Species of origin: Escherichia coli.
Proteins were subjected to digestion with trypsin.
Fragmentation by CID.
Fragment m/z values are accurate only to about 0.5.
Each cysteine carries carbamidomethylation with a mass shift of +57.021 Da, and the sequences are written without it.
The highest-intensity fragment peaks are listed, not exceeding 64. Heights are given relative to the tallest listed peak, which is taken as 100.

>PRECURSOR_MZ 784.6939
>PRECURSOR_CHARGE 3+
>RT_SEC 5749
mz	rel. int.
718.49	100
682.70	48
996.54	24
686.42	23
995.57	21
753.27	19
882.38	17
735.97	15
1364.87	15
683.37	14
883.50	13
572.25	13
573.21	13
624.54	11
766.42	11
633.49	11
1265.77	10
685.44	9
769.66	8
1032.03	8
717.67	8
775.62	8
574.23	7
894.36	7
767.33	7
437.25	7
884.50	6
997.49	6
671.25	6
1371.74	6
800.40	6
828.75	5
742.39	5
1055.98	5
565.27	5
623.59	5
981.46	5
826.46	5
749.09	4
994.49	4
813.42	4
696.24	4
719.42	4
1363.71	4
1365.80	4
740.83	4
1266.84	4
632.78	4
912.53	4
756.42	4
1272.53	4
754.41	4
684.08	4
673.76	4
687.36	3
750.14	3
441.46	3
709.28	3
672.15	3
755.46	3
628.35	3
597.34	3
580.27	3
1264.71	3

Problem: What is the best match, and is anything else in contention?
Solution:
- VEDGTGLQDELDVVEGMQFDR - high, 99%

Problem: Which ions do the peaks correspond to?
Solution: 437.25 [y3], 565.27 [y4], 696.24 [y5], 753.27 [y6], 882.38 [y7], 981.46 [y8], 1272.53 [b12], 1371.74 [b13], 686.42 [b13²⁺], 735.97 [b14²⁺], 894.36 [b17²⁺], 1032.03 [b19²⁺], 754.41 [y6 M+1]